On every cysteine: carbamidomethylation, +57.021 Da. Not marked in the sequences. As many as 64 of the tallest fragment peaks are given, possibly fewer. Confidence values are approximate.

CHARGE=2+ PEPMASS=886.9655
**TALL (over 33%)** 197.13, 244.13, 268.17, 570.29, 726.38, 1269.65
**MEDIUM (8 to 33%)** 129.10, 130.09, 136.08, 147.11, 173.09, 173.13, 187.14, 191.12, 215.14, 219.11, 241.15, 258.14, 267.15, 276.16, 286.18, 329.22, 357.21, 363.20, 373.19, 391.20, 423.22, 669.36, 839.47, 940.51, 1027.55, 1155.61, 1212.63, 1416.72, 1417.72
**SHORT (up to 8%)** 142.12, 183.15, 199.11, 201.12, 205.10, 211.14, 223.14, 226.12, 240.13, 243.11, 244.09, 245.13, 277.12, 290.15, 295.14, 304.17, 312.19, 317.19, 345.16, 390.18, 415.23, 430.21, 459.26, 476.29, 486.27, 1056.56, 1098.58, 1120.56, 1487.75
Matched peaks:
147.11: y_1+
276.16: y_2+
423.22: y_3+
570.29: y_4+
669.36: y_5+
726.38: y_6+
839.47: y_7+
940.51: y_8+
1027.55: y_9+
1098.58: y_10+
1155.61: y_11+
1212.63: y_12+
1269.65: y_13+
1416.72: y_14+
1487.75: y_15+
215.14: b_2+
286.18: b_3+
357.21: b_4+
129.10: y_1-H2O+
130.09: y_1-NH3+
258.14: y_2-H2O+
197.13: b_2-H2O+
268.17: b_3-H2O+
486.27: b_5-H2O+
187.14: a_2+
329.22: a_4+
173.09: TA internal
191.12: AF-CO internal
205.10: FG internal
219.11: AF internal
226.12: TAA-H2O internal
243.11: GGGA internal
244.13: TAA internal
267.15: FF-CO internal
277.12: FE internal
290.15: AAF internal
295.14: FF internal
304.17: GVF internal
391.20: TAAF internal
1417.72: y_14+ M+1
Ranking:
* ITAAFGGGASTIGVFFEK 0.99
Modifications: none
Molecular formula: C83H125N19O24
Source protein: Enoyl-[acyl-carrier-protein] reductase [NADH] (fabV, B6EHQ2)
Location: 59-76

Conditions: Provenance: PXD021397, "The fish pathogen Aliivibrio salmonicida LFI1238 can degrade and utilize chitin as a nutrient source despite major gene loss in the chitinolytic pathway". Species: Aliivibrio salmonicida LFI1238. Conditions of this sample: strain: LFI1238; medium: minimal medium with 1% beta-chitin as sole carbon source; time: mid-exponential phase. Proteins were digested with trypsin. Instrument used: Q Exactive. Fragmentation used: HCD.